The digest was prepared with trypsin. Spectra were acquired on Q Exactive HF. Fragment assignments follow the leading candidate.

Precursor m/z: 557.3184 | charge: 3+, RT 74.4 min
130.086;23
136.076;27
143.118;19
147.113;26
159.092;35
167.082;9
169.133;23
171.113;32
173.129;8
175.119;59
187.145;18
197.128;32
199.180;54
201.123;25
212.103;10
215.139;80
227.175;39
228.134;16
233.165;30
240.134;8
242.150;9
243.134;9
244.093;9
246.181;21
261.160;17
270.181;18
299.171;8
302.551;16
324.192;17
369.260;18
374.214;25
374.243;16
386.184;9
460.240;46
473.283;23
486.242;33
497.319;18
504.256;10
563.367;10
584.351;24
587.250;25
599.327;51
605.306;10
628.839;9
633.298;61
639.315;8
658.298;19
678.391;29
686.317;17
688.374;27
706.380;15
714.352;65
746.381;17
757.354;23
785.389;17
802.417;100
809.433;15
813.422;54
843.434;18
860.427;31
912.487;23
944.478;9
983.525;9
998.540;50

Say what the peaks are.
175.12: y1 +R, 374.21: y3 +AQ, 473.28: y4 +V, 688.37: y6 +SQ, 802.42: y7 +N, 998.54: y9 +PV, 227.18: b2 +II, 374.24: b3 +F, 785.39: y7-17, 199.18: a2, 299.17: int IGQ

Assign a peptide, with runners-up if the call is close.
IIFIGQPVNSQVAQR
Confidence: very high
Competing matches: -
Apparently also in the isolation window: ARFEELNMDLFRK (3+), giving 147.11: y1, 504.26: b4, 563.37: y4, 633.30: b5, 678.39: y5, 746.38: b6, 809.43: y6, 860.43: b7